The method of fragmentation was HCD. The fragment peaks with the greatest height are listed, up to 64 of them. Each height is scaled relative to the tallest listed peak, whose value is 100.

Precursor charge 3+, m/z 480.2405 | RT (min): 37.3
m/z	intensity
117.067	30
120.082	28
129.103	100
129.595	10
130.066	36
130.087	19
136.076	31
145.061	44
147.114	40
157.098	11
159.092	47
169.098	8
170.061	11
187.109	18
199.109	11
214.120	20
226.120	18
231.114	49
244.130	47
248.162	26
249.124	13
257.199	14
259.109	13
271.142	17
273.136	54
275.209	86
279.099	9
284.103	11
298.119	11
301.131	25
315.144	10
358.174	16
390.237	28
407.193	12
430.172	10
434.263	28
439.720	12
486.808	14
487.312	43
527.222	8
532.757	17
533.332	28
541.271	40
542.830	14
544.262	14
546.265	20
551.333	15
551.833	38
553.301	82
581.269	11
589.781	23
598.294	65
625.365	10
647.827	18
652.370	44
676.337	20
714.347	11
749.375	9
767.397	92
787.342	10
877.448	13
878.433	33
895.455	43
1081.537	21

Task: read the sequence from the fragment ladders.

Precursor m/z = 480.2405, charge = 3+, neutral mass = 1437.700 Da.

y ladder from the C-terminus, baseline water + proton = 19.018:
y1 147.114: +128.096 = K
y2 275.209: +128.095 = K
y3 390.237: +115.028 = D
y4 553.301: +163.064 = Y
y5 652.370: +99.069 = V
y6 767.397: +115.027 = D
y7 895.455: +128.058 = Q
y8 1081.537: +186.082 = W
Between the last y ion and the whole peptide (MH+): 357.17 = residues not identified by this step

Here is the b series, read from the N-terminus and starting from a proton (1.007):
b2 145.061: +144.054 = maybe G + S; order not shown
b3 244.130: +99.069 = V
b4 358.174: +114.044 = N
b 787.342: +429.168 = residues not identified by this step

Together the steps give [144.054 Da]VNWQDVYDKK, with each open stretch written as its mass.

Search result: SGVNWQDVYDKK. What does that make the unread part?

144.054 Da is SG, whose residues add up to 144.053.
The whole peptide comes to 1437.689 Da, against 1437.700 measured.

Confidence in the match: 0.99
Ions assigned:
117.067: a2
129.103: y1-H2O
129.595: y2-NH3(2+)
130.087: y1-NH3
136.076: imm Y
145.061: b2
147.114: y1
157.098: GV internal
159.092: imm W
187.109: y3-NH3(2+)
214.120: VN internal
226.120: b3-H2O
244.130: b3
257.199: y2-H2O
271.142: GVN internal
273.136: NW-CO internal
275.209: y2
279.099: YD internal
301.131: NW internal
315.144: WQ internal
358.174: b4
390.237: y3
407.193: YDK internal
430.172: WQD internal
439.720: y7-NH3(2+)
527.222: b5-NH3
532.757: y8-NH3(2+)
541.271: y8(2+)
553.301: y4
589.781: y9-NH3(2+)
598.294: y9(2+)
647.827: y10(2+)
652.370: y5
676.337: y11(2+)
767.397: y6
787.342: b7
877.448: y7-H2O
878.433: y7-NH3
895.455: y7
1081.537: y8